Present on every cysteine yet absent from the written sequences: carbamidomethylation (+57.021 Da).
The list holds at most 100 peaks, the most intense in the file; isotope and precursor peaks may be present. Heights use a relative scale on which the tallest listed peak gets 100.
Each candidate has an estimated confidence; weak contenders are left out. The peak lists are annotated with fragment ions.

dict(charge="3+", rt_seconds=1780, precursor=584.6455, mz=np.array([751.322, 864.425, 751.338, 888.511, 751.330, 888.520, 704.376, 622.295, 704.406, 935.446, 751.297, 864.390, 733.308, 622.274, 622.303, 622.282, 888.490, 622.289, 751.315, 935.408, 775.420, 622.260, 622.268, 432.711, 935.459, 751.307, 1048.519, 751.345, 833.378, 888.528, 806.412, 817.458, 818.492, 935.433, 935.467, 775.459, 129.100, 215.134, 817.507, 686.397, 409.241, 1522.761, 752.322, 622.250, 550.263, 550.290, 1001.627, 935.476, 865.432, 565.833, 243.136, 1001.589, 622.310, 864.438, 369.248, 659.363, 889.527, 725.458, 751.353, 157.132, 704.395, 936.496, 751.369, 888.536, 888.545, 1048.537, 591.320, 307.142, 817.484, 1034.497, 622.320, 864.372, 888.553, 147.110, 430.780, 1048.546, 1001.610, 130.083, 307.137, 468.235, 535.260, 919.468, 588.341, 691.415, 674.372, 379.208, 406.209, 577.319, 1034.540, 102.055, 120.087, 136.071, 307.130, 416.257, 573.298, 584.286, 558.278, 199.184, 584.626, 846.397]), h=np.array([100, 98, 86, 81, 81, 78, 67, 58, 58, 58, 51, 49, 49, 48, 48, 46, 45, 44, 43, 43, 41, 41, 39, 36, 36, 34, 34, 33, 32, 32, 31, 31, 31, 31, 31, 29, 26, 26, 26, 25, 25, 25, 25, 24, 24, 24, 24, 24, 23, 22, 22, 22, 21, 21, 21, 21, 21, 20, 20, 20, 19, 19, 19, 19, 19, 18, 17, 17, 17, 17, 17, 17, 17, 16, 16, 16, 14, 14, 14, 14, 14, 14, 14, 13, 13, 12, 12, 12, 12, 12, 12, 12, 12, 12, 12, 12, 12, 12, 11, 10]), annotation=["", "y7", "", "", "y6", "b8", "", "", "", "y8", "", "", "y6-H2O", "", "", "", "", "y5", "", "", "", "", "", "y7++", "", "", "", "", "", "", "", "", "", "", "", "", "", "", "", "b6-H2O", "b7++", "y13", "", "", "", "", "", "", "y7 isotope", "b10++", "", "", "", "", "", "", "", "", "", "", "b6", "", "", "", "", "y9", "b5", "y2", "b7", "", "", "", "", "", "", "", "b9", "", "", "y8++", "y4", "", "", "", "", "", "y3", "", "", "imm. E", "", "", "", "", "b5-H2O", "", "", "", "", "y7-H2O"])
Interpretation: TKYPTLLALESEVCK - secure
Modified residues: only the fixed ones; Backbone bonds with an ion: 10 of 14; Observed mass: 1750.915 Da; Residues whose order the peaks leave open: T1-K2, Y3-T5, C14-K15

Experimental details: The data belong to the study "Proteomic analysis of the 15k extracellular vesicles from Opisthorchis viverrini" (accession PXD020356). The sample comes from Opisthorchis viverrini. Conditions of this sample: material: extracellular vesicles pelleting at 15,000 g (microvesicles); extract: EV cargo (luminal) proteins. The protein sample was treated with trypsin for digestion. The instrument was TripleTOF 6600.